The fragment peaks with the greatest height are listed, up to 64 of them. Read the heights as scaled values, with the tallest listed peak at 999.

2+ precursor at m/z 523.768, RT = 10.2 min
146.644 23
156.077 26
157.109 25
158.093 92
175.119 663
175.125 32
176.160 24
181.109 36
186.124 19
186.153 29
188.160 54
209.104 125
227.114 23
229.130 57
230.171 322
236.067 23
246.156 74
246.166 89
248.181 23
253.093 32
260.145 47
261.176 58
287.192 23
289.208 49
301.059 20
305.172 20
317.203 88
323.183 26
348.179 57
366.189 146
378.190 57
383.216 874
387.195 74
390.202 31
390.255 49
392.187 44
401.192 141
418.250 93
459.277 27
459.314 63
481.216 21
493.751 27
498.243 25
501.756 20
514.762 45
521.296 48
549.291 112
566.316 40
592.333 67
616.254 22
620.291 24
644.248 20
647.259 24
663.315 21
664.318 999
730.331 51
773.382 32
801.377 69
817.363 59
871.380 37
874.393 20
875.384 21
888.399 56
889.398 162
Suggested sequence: [TMT6plex]-STMDHAR (99%)
Modified residues: a TMT 6/10/11-plex tag on the N-terminus
Monoisotopic mass: 1045.5178 Da
Matched intensity: 74%
Bond coverage: 6 of 6
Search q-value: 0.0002
From protein: Myelin basic protein (Mbp, P04370)
Protein positions: 151-157
Species: Mus musculus
Termini: one end was not made by the enzyme
Residues the ladder does not order: none
Peak annotations: 175.12: y1, 246.16: y2, 383.22: y3, 498.24: y4, 730.33: y6, 317.20: b1, 418.25: b2, 549.29: b3, 664.32: b4, 801.38: b5, 401.19: b5^2, 157.11: y1-18, 158.09: y1-17, 229.13: y2-17, 366.19: y3-17, 481.22: y4-17, 392.19: b5-18^2, 289.21: a1, 390.26: a2, 521.30: a3, 773.38: a5, 514.76: parent-18^2, 181.11: internal-HA-28, 209.10: internal-HA, 253.09: internal-DH, 230.17: intact tag

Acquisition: The sample originates from Mus musculus. The sample: material: spinal cord, Triton X-100 insoluble fraction; extract: 0.5% Triton X-100 insoluble fraction. The peptides result from digestion with trypsin. Data were collected on Orbitrap Fusion Lumos.